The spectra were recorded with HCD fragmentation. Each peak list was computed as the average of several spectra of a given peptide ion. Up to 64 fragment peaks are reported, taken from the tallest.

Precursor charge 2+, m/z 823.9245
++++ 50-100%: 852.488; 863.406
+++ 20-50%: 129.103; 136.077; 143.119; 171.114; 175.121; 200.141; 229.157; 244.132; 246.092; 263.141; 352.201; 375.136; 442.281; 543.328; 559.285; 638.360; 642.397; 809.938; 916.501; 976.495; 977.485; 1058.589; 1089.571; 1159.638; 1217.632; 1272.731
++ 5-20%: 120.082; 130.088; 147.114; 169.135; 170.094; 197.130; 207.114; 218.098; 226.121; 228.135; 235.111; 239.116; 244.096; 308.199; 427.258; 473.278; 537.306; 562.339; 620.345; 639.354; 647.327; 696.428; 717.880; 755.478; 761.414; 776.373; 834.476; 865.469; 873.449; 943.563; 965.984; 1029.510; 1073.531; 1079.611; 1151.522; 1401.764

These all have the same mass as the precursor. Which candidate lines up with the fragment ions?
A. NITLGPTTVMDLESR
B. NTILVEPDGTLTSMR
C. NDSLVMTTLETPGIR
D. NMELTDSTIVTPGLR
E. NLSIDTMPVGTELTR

Candidate D. Number of matched b and y ions: 3 for A, 3 for B, 4 for C, 12 for D and 2 for E.

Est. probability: 0.99
Fragment ions:
| m/z | ion |
|---|---|
| 175.121 | y1 |
| 442.281 | y4 |
| 543.328 | y5 |
| 642.397 | y6 |
| 755.478 | y7 |
| 943.563 | y9 |
| 1058.589 | y10 |
| 1159.638 | y11 |
| 1272.731 | y12 |
| 1401.764 | y13 |
| 246.092 | b2 |
| 375.136 | b3 |
| 218.098 | a2 |